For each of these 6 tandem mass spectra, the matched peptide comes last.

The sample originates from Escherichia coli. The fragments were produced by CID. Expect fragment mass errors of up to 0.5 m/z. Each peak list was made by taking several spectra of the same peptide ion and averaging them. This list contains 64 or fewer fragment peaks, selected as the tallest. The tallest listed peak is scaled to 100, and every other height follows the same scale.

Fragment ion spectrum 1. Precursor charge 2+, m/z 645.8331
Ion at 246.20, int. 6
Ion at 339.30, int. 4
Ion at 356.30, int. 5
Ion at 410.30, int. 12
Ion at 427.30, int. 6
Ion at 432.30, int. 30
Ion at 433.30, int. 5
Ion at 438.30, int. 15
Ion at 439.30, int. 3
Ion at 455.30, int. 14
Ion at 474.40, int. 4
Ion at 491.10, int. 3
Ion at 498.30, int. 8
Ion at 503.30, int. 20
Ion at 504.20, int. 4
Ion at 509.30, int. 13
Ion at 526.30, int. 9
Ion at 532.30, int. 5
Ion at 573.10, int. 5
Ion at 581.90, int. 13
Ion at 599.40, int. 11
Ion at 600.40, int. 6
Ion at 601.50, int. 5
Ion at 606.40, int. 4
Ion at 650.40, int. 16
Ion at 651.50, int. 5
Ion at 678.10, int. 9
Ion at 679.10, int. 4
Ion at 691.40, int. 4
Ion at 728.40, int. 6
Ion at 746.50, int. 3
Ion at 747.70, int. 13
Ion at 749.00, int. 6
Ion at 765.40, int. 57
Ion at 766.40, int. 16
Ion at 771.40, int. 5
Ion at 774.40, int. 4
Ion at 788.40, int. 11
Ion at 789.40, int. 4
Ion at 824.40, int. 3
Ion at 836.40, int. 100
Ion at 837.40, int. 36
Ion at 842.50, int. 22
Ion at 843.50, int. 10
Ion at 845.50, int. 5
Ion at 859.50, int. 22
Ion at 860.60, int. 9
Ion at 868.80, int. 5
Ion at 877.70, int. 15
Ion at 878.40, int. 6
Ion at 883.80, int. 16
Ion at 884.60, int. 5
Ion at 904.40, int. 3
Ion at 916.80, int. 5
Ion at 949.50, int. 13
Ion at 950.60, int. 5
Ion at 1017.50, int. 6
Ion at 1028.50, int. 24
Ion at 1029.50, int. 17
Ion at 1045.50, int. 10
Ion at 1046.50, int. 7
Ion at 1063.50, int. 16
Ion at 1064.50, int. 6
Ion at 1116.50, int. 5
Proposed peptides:
  GAVNLADFAWAR (99%)
Fragment annotation: y(2) +AR at 246.20; y(3) +W at 432.30; y(4) +A at 503.30; y(5) +F at 650.40; y(6) +D at 765.40; y(7) +A at 836.40; y(8) +L at 949.50; y(9) +N at 1063.50; y(9) 2+ at 532.30; y(10) 2+ +V at 581.90; b(5) at 455.30; b(6) +A at 526.30; b(8) +DF at 788.40; b(9) +A at 859.50; b(10) +W at 1045.50; b(11) +A at 1116.50; b(5)-NH3 at 438.30; b(6)-NH3 at 509.30; b(8)-NH3 at 771.40; b(9)-NH3 at 842.50; b(10)-NH3 at 1028.50; a(5) at 427.30; a(6) at 498.30; a(10) at 1017.50; y(3) 13C at 433.30; b(5)-NH3 13C at 439.30; y(4) 13C at 504.20; y(5) 13C at 651.50; y(6) 13C at 766.40; b(8) 13C at 789.40; y(7) 13C at 837.40; b(9)-NH3 13C at 843.50; b(9) 13C at 860.60; y(8) 13C at 950.60; b(10)-NH3 13C at 1029.50; y(9) 13C at 1064.50

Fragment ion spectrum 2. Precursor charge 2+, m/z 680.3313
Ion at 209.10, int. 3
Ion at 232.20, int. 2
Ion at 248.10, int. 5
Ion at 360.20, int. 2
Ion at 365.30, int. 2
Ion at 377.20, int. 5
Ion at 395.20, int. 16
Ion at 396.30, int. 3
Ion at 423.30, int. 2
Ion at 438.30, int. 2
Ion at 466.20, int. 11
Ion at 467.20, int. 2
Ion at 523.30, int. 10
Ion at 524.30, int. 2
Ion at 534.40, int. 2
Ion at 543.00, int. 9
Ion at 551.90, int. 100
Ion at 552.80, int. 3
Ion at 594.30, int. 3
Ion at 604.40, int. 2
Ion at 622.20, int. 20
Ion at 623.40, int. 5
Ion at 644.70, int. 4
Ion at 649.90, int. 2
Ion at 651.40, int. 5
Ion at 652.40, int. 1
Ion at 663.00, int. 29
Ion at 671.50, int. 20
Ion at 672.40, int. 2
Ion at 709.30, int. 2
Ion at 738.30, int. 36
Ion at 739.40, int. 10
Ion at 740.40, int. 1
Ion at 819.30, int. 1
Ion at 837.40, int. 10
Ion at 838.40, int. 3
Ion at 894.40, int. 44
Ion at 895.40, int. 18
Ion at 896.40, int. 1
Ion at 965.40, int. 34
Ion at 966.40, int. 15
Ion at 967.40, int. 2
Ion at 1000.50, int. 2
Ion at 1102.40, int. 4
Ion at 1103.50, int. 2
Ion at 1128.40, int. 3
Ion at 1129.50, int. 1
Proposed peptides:
  AWHAGVSQYQGR (99%)
Fragment annotation: y(2) +GR at 232.20; y(3) +Q at 360.20; y(5) +QY at 651.40; y(6) +S at 738.30; y(8) +GV at 894.40; y(9) +A at 965.40; y(10) +H at 1102.40; y(10) 2+ at 551.90; y(11) 2+ +W at 644.70; b(3) +AWH at 395.20; b(4) +A at 466.20; b(6) +GV at 622.20; b(7) +S at 709.30; b(9) +QY at 1000.50; b(10) +Q at 1128.40; y(10)-H2O 2+ at 543.00; b(3)-H2O at 377.20; a(6) at 594.30; y(4) or b(5) at 523.30; y(7) or b(8) at 837.40; precursor-H2O 2+ at 671.50; b(3) 13C at 396.30; b(4) 13C at 467.20; y(5) 13C at 652.40; y(6) 13C at 739.40; y(8) 13C at 895.40; y(9) 13C at 966.40; y(10) 13C at 1103.50; b(10) 13C at 1129.50

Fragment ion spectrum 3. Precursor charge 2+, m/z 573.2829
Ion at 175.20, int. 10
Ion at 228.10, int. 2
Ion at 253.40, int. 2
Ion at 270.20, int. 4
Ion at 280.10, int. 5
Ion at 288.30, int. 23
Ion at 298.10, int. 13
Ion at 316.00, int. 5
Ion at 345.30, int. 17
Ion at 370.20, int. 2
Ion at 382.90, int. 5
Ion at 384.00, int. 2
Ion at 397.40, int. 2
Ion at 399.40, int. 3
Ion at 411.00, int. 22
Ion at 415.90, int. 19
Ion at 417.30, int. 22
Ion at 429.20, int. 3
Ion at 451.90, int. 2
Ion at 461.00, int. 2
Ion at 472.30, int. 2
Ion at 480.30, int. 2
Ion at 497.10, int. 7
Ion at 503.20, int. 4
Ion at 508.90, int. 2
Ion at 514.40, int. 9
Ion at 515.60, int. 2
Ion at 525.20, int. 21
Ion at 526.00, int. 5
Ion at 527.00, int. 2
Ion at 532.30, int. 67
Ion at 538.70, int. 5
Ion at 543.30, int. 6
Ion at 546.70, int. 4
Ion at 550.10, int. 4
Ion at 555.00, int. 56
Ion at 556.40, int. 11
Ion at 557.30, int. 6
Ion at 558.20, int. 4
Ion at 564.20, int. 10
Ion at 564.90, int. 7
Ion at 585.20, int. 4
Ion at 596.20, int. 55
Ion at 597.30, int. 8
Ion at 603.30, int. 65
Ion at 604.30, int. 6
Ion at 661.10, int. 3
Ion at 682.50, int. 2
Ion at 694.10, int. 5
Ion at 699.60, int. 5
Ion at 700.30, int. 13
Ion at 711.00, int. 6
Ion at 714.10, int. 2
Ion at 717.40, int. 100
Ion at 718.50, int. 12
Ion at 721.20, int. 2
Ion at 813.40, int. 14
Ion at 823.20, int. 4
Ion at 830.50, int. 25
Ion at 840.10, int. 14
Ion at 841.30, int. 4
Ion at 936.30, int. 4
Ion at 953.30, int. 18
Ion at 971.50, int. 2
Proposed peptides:
  EWLNADELR (99%)
Fragment annotation: y(1) +R at 175.20; y(2) +L at 288.30; y(3) +E at 417.30; y(4) +D at 532.30; y(5) +A at 603.30; y(6) +N at 717.40; y(7) +L at 830.50; y(7) 2+ at 415.90; b(3) +EWL at 429.20; b(4) +N at 543.30; b(8) at 971.50; y(2)-H2O at 270.20; y(4)-H2O at 514.40; y(6)-NH3 at 700.30; y(7)-NH3 at 813.40; b(2)-H2O at 298.10; b(4)-H2O at 525.20; precursor-H2O 2+ at 564.20; y(4)-H2O 13C at 515.60; y(5) 13C at 604.30; y(6) 13C at 718.50

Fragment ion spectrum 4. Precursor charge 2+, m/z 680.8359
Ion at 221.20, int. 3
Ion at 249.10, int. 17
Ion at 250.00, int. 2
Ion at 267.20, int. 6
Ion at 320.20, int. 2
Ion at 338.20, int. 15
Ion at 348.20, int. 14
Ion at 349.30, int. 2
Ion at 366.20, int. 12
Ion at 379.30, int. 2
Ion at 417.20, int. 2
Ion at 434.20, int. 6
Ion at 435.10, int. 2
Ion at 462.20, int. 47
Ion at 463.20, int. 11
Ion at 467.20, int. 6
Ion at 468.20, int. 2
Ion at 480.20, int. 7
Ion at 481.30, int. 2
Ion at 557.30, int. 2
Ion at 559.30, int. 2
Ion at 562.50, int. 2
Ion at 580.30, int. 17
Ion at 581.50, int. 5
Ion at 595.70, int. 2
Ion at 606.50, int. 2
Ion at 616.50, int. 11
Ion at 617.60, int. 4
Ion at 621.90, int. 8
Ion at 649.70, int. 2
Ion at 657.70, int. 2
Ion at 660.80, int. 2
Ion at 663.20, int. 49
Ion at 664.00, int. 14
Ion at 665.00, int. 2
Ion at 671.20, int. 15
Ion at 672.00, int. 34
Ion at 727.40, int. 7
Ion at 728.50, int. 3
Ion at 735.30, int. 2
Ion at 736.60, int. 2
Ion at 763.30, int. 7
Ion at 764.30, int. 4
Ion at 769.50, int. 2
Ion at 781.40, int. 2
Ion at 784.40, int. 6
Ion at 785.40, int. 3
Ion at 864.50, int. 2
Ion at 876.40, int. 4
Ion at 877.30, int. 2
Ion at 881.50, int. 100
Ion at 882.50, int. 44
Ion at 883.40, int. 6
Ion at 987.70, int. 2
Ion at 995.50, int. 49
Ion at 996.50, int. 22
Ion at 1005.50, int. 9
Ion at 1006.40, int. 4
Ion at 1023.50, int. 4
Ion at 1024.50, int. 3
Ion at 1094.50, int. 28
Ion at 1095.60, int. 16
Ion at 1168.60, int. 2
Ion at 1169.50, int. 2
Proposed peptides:
  EHVNPGFLEYR (99%)
Fragment annotation: y(3) +EYR at 467.20; y(4) +L at 580.30; y(5) +F at 727.40; y(6) +G at 784.40; y(7) +P at 881.50; y(8) +N at 995.50; y(9) +V at 1094.50; y(10) 2+ +H at 616.50; b(2) +EH at 267.20; b(3) +V at 366.20; b(4) +N at 480.20; b(7) +PGF at 781.40; b(9) +LE at 1023.50; y(2)-H2O at 320.20; y(7)-NH3 at 864.50; b(2)-H2O at 249.10; b(3)-H2O at 348.20; b(4)-H2O at 462.20; b(5)-H2O at 559.30; b(7)-H2O at 763.30; b(8)-H2O at 876.40; b(9)-H2O at 1005.50; b(10)-H2O at 1168.60; b(10)-NH3 at 1169.50; y(2) or a(3) at 338.20; precursor-H2O 2+ at 672.00; y(3) 13C at 468.20; b(4) 13C at 481.30; y(5) 13C at 728.50; y(6) 13C at 785.40; b(8)-H2O 13C at 877.30; y(7) 13C at 882.50; y(8) 13C at 996.50; b(9) 13C at 1024.50; y(9) 13C at 1095.60

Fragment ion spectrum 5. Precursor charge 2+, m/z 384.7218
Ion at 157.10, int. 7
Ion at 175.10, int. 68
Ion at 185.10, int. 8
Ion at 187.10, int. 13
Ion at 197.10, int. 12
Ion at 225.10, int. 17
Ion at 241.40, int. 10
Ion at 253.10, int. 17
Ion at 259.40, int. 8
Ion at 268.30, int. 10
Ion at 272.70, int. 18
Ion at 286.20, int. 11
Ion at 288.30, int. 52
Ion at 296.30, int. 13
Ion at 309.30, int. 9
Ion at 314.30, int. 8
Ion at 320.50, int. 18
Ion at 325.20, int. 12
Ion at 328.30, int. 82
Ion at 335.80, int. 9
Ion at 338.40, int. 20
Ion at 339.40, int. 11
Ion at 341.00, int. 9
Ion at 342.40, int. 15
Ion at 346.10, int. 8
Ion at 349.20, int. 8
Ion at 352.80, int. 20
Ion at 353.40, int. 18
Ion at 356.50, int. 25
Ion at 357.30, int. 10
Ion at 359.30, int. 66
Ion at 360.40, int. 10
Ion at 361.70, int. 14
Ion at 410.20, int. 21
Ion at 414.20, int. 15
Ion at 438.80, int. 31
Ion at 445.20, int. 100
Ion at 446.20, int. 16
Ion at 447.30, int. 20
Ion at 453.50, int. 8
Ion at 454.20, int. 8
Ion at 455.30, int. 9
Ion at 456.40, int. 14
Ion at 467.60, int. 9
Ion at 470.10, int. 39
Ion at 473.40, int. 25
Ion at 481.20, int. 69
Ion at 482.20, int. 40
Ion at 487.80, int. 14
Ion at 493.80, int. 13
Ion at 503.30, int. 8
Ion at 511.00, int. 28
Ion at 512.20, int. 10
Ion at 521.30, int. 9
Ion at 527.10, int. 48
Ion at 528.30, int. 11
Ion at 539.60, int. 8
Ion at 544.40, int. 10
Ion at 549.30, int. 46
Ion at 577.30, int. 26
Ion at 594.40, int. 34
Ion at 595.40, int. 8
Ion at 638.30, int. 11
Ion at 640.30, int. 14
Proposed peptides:
  E[Glu->pyro-Glu]LANAIR (98%)
Fragment annotation: y(1) +R at 175.10; y(2) +I at 288.30; y(3) +A at 359.30; y(4) +N at 473.40; y(5) +A at 544.40; b(2) +E[Glu->pyro-Glu]L at 225.10; b(3) +A at 296.30; b(4) +N at 410.20; b(5) +A at 481.20; b(6) +I at 594.40; y(1)-H2O at 157.10; b(6)-NH3 at 577.30; a(2) at 197.10; y(3) 13C at 360.40; b(6) 13C at 595.40

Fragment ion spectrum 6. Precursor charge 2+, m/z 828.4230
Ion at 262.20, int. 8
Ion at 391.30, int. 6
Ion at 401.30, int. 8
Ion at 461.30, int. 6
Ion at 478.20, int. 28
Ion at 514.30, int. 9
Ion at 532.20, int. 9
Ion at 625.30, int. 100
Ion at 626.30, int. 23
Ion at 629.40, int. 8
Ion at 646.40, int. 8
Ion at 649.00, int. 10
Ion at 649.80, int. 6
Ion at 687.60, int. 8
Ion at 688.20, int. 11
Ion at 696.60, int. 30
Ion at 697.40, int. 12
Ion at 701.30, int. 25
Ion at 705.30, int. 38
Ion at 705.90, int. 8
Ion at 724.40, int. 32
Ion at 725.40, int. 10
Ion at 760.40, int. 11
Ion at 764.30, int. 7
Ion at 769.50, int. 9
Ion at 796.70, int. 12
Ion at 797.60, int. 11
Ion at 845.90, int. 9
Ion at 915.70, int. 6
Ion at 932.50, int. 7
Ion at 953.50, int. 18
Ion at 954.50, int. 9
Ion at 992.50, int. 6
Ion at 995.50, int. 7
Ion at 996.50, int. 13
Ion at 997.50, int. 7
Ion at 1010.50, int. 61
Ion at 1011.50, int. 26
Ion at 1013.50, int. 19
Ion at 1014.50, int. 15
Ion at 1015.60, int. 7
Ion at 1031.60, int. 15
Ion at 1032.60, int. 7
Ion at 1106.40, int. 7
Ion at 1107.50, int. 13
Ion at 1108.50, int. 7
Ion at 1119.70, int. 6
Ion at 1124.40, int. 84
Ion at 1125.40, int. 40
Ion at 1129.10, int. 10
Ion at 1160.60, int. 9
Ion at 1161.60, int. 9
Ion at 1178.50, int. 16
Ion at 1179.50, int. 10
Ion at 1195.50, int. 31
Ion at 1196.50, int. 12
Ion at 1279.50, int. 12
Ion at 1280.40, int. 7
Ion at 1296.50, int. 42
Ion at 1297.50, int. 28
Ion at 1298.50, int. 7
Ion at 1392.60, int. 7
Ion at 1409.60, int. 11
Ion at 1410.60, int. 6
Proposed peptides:
  FVITANGQTVFSESR (99%)
Fragment annotation: y(2) +SR at 262.20; y(3) +E at 391.30; y(4) +S at 478.20; y(5) +F at 625.30; y(6) +V at 724.40; y(8) +QT at 953.50; y(9) +G at 1010.50; y(10) +N at 1124.40; y(11) +A at 1195.50; y(12) +T at 1296.50; y(12) 2+ at 649.00; y(13) +I at 1409.60; y(13) 2+ at 705.30; b(4) at 461.30; b(5) +A at 532.20; b(6) +N at 646.40; b(9) +GQT at 932.50; b(10) +V at 1031.60; y(9)-H2O at 992.50; y(10)-H2O at 1106.40; y(10)-NH3 at 1107.50; y(12)-NH3 at 1279.50; y(13)-NH3 at 1392.60; y(13)-H2O 2+ at 696.60; b(5)-H2O at 514.30; b(6)-NH3 at 629.40; b(10)-H2O at 1013.50; b(11)-H2O at 1160.60; b(11)-NH3 at 1161.60; b(11) or y(11)-NH3 at 1178.50; y(5) 13C at 626.30; y(6) 13C at 725.40; y(8) 13C at 954.50; y(9) 13C at 1011.50; b(10) 13C at 1032.60; y(10)-NH3 13C at 1108.50; y(10) 13C at 1125.40; y(11) 13C at 1196.50; y(12)-NH3 13C at 1280.40; y(12) 13C at 1297.50; y(13) 13C at 1410.60